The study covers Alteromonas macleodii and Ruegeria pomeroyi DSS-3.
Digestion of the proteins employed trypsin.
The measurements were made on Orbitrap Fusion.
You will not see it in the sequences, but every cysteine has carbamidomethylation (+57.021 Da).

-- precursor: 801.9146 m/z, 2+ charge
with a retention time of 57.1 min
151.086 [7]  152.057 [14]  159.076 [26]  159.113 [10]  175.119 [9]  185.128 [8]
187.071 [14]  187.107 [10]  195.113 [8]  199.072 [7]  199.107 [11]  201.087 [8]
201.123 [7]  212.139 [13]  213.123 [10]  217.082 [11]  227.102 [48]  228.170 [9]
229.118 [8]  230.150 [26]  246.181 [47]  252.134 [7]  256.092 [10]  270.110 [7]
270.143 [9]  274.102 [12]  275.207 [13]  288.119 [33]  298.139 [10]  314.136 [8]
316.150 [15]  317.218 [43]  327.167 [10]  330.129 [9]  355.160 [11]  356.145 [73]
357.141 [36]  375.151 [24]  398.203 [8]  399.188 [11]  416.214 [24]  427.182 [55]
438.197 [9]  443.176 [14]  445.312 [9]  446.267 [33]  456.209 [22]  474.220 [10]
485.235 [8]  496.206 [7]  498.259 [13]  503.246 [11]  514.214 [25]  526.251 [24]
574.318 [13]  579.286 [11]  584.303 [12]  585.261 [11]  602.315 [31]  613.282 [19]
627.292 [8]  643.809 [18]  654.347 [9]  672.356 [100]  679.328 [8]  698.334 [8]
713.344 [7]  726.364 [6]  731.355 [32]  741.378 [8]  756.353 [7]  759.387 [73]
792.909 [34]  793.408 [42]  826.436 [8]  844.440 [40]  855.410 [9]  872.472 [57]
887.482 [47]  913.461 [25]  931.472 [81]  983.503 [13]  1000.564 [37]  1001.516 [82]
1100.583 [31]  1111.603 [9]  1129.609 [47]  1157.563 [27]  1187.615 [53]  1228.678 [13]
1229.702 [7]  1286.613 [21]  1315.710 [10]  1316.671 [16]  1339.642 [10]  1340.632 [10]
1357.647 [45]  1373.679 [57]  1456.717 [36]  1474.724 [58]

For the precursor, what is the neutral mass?
1601.815 Da, calculated as (m/z − 1.00728) × 2.

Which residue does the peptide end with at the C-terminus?
Lysine, K.

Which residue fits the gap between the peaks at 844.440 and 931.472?
Between the peaks lies a gap of 87.032, matching serine (S), for which the residue mass is 87.032.

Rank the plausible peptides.
KTGESVELSPEEAVK 99%

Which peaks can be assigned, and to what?
y_2 (246.181), y_3 (317.218), y_6 (672.356), y_7 (759.387), y_8 (872.472), y_9 (1001.516), y_10 (1100.583), y_11 (1187.615), y_13 (1373.679), y_14 (1474.724), b_2 (230.150), b_4 (416.214), b_5 (503.246), b_6 (602.315), b_7 (731.355), b_8 (844.440), b_9 (931.472), b_11 (1157.563), b_11^2 (579.286), b_12 (1286.613), b_12^2 (643.809), b_13 (1357.647), b_13^2 (679.328), b_14 (1456.717), y_2-18 (228.170), y_6-18 (654.347), y_7-18 (741.378), y_9-18 (983.503), b_2-18 (212.139), b_2-17 (213.123), b_3-17 (270.143), b_4-18 (398.203), b_4-17 (399.188), b_5-18 (485.235), b_6-18 (584.303), b_7-18 (713.344), b_8-18 (826.436), b_9-18 (913.461), b_13-18 (1339.642), b_13-17 (1340.632), a_6 (574.318), prec-18^2 (792.909), prec-17^2 (793.408), int(TG) (159.076), int(SV-28) (159.113), int(GE) (187.071), int(SV) (187.107), int(ES-18) (199.072), int(PE-28) (199.107), int(EA) (201.087), int(LS) (201.123), int(ES) (217.082), int(PE) (227.102), int(VE) (229.118), int(GES-18) (256.092), int(TGE-18) (270.110), int(GES) (274.102), int(TGE) (288.119), int(ESV-18) (298.139), int(SPE) (314.136), int(ESV) (316.150), int(EEA) (330.129), int(PEE) (356.145), int(TGES) (375.151), int(PEEA) (427.182), int(SPEE) (443.176), int(PEEAV) (526.251)

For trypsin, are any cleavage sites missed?
Missed cleavage count: 1; located after K1.

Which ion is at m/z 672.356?
What appears at m/z 672.356 is y_6, namely the last 6 residues (PEEAVK), charge 1+.

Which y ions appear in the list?
y2, y3, y6, y7, y8, y9, y10, y11, y13 and y14.

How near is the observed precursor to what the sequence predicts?
-0.1 ppm, based on a calculated m/z of 801.9147.